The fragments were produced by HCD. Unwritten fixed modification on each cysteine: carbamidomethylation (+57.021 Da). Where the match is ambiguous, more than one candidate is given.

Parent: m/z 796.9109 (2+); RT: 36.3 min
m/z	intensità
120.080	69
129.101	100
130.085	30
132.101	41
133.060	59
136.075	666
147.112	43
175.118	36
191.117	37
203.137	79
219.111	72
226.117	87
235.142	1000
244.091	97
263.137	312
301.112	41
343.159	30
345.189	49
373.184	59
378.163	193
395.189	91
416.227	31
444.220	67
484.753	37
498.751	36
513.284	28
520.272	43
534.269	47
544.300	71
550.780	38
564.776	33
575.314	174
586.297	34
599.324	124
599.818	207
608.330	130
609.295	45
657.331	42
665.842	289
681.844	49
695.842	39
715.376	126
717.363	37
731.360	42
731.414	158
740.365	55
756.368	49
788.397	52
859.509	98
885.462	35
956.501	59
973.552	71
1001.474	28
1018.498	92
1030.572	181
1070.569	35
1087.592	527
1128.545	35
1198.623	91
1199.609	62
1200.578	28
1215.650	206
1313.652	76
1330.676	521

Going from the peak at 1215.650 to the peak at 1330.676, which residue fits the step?
The residue matching the gap of 115.026 is aspartate (D), residue mass 115.027.

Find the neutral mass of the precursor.
M = (m/z − 1.00728) × 2 = 1591.807 Da.

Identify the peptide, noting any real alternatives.
YVDQGGNKRPGAFAI [99%]

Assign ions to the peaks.
132.101 (y1), 203.137 (y2), 575.314 (y6), 731.414 (y7), 859.509 (y8), 973.552 (y9), 1030.572 (y10), 1087.592 (y11), 544.300 (y11²⁺), 1215.650 (y12), 608.330 (y12²⁺), 1330.676 (y13), 665.842 (y13²⁺), 715.376 (y14²⁺), 263.137 (b2), 378.163 (b3), 1018.498 (b9), 695.842 (b13²⁺), 731.360 (b14²⁺), 1070.569 (y11-NH3), 1198.623 (y12-NH3), 599.818 (y12-NH3²⁺), 1313.652 (y13-NH3), 657.331 (y13-NH3²⁺), 1001.474 (b9-NH3), 235.142 (a2), 788.397 (precursor-NH3²⁺), 191.117 (AF-CO internal), 219.111 (AF internal), 226.117 (PGA internal), 244.091 (DQ internal), 301.112 (DQG internal), 343.159 (VDQ internal), 373.184 (PGAF internal), 444.220 (PGAFA internal), 120.080 (Imm-F), 136.075 (Imm-Y)

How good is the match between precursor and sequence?
The calculated m/z equals 796.9126; accordingly, the error equals -2.2 ppm.

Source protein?
Ribonucleoside-diphosphate reductase large subunit (RRM1, P23921), residues 285 to 299.